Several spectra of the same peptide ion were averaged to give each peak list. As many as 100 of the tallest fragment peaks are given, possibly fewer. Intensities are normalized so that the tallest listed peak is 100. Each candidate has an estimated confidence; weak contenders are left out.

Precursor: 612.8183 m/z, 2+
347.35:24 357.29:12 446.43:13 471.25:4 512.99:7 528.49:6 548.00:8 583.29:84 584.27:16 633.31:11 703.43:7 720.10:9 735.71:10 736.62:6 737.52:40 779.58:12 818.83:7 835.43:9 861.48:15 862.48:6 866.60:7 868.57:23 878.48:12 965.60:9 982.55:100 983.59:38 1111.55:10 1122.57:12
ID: IENMQYVISK - secure
Intensity explained: 62%; Cleavages seen: 6 of 9; Taxon: Plasmodium falciparum
Ions assigned: y3 = 347.35; y4 = 446.43; y6 = 737.52; y7 = 868.57; y8 = 982.55; y9 = 1111.55; b3 = 357.29; b6 = 779.58; b7 = 878.48; y8-NH3 = 965.60; b4-NH3 = 471.25; b7-NH3 = 861.48; b7-NH3 M+1 = 862.48; y8 M+1 = 983.59

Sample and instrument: Sample species: Plasmodium falciparum. The technique used to fragment the peptides was CID. Fragment tolerance: 0.5 m/z.